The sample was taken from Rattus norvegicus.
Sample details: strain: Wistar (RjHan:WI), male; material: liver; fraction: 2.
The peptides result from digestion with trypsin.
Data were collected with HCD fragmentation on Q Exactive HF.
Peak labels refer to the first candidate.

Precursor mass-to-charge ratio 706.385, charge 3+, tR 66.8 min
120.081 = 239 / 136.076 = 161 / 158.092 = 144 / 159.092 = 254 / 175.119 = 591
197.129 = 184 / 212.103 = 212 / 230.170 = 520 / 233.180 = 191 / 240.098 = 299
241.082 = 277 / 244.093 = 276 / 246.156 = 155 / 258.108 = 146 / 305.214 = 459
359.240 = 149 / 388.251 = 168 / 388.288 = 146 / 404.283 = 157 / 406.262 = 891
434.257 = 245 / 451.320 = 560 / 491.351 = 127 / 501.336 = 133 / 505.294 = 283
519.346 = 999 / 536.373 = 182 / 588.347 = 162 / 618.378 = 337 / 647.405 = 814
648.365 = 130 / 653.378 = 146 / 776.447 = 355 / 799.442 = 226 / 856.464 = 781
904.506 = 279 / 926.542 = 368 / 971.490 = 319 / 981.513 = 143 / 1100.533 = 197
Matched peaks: y1 175.119, y2 246.156, y3 359.240, y5 588.347, y7 799.442, y8 856.464, b1 406.262, b2 519.346, b3 647.405, b4 776.447, b5 904.506, y1-NH3 158.092, b2-H2O 501.336, a2 491.351, int(PN) 212.103, int(QE-H2O) 240.098, int(EN) 244.093, int(QE) 258.108, whole tag 305.214
First choice: (tmtpro)-TLQEQLENGPNTQLAR via the M+1 peak
P(correct): 90%
Modifications: a TMTpro tag on the N-terminus | Monoisotopic mass: 2115.1245 Da | Order not fixed by the main ion series: L6-N8, P10-N11, T12-Q13